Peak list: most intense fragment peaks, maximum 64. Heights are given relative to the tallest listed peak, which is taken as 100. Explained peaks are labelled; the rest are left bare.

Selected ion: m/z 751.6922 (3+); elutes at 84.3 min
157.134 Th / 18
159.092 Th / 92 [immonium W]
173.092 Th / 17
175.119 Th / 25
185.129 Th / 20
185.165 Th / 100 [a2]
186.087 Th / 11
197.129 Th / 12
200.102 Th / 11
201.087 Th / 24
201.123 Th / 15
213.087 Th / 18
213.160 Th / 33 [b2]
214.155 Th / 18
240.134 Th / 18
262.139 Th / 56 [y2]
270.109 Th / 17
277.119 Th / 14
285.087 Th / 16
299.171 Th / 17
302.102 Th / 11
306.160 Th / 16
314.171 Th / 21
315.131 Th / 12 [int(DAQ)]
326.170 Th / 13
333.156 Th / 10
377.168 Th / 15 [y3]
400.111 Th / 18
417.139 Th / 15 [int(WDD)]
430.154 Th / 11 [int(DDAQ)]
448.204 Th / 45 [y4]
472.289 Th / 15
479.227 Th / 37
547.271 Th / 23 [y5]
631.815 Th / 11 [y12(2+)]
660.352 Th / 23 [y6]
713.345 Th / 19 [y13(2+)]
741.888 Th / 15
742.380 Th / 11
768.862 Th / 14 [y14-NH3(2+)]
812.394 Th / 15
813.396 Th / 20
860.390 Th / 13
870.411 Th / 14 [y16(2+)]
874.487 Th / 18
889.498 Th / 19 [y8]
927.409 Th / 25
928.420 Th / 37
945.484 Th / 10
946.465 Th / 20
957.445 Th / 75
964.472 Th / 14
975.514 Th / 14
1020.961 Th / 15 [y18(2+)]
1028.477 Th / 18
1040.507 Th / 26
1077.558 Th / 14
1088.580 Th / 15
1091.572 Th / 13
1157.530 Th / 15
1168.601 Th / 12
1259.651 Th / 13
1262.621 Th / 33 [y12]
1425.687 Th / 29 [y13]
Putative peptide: VLWDDAQYGNSDTKLVADDK - 99%
PTMs: none
Theoretical neutral mass: 2252.0597 Da
Precursor error: -2.2 ppm
Matched intensity: 41%
Backbone bonds with an ion: 10 of 19
Species: Ruegeria pomeroyi

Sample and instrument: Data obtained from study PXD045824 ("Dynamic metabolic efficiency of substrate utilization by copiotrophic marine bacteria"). Species listed for the study: Alteromonas macleodii and Ruegeria pomeroyi DSS-3. Experimental condition: strain: DSS-3; material: cells; medium: glucose + acetate. The proteins had been digested by trypsin. Spectrometer: Orbitrap Fusion.